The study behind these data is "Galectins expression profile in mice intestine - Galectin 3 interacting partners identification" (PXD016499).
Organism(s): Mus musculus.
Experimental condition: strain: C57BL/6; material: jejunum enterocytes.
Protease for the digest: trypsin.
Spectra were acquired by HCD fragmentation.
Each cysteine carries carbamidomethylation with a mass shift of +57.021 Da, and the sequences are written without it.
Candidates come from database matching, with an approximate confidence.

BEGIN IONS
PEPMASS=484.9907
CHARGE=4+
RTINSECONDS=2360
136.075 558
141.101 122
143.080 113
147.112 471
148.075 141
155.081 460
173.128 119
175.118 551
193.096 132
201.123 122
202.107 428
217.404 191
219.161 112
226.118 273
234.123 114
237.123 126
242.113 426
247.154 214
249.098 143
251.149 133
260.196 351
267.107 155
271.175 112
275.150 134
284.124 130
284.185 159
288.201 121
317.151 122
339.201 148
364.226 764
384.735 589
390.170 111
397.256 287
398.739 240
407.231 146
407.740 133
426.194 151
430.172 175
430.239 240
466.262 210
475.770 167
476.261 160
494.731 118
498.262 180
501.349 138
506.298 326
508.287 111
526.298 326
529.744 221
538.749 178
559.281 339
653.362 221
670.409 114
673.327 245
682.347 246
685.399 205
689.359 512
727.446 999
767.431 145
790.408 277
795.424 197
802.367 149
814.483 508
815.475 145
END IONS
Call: no reliable match